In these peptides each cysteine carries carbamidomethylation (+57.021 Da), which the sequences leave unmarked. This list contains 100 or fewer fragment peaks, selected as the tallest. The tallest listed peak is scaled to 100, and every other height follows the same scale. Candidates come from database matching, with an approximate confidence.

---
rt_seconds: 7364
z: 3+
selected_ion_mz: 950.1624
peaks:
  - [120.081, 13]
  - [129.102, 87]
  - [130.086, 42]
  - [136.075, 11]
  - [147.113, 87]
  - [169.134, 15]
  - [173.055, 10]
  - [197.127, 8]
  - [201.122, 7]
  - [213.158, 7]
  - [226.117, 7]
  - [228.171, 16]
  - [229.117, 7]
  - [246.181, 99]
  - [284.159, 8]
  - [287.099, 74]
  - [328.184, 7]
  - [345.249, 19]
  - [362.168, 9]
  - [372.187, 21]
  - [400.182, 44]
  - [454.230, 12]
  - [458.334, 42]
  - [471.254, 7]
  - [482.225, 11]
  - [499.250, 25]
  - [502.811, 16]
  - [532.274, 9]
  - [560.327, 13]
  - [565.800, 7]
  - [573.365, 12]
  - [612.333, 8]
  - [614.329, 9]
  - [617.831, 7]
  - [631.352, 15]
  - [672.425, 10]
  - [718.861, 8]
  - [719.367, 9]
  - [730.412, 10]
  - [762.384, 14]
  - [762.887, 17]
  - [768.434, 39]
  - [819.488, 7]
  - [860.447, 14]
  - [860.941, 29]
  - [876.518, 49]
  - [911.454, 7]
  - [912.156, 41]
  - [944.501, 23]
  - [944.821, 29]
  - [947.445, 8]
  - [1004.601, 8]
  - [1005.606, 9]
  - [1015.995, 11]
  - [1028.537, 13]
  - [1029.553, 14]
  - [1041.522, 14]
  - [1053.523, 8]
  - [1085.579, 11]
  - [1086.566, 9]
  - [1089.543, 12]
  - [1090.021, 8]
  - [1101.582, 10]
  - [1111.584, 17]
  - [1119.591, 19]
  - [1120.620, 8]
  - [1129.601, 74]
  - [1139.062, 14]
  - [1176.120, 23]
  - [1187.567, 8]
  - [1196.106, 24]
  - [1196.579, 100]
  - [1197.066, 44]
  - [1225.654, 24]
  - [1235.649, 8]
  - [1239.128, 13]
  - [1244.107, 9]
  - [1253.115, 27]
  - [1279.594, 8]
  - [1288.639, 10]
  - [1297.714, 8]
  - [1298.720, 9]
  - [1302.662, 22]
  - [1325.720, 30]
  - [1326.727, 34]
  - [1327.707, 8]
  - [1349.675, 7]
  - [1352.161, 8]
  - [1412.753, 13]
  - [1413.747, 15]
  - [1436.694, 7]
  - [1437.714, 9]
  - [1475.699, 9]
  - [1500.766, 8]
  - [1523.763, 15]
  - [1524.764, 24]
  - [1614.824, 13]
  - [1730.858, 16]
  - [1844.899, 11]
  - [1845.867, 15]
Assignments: y2 at 246.181, y1-H2O at 129.102, y1 at 147.113, b3 at 287.099, b10 at 1129.601, y8 at 876.518, b4 at 400.182, y4 at 458.334, y1-NH3 at 130.086, b7 at 768.434, b12 M+1 at 1326.727, b12 at 1325.720, b5 at 499.250, y14 M+1 at 1524.764, precursor-NH3+++ at 944.501, a4 at 372.187, y3 at 345.249, y14++ M+1 at 762.887, b10-H2O at 1111.584, y2-H2O at 228.171, y9++ at 502.811, internal PV-CO at 169.134, y14 at 1523.763, b13 M+1 at 1413.747, y16++ at 860.447, y14++ at 762.384, y10++ at 560.327, b13 at 1412.753, b9 at 1028.537, immonium F at 120.081, b15 at 1614.824, y5 at 573.365, b5-NH3 at 482.225, b17 at 1844.899, immonium Y at 136.075, b2 at 173.055, y6 at 672.425, y9 M+1 at 1005.606, internal PYT at 362.168, b23-NH3++ at 1244.107, y13++ M+1 at 719.367, y9 at 1004.601, y13++ at 718.861, internal PV at 197.127, b22-NH3++ at 1187.567, b6 at 612.333, internal PVS at 284.159, internal DL-CO at 201.122, a5 at 471.254, y11++ at 617.831, internal DL at 229.117, y7 at 819.488, internal LV at 213.158, y12 at 1349.675, internal VDL at 328.184
Top hit: DGNLVIRPYTPVSSDDDKGFVDLVVK
Assignment confidence: very strong
Modified residues: none
Molecular formula: C127H202N32O42
Monoisotopic mass: 2847.4654 Da
Bonds covered: 22 of 25
Protein: NADH-cytochrome b5 reductase 3 (Cyb5r3, Q9DCN2)
Protein positions: 86-111
Precursor neutral mass: 2847.465 Da
Stretches of unproven order: D1-G2, P8-Y9, P11-V12

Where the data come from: This sample is of Mus musculus origin. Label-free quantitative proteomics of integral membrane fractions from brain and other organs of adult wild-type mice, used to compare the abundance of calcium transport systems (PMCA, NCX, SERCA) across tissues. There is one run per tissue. Protease: trypsin.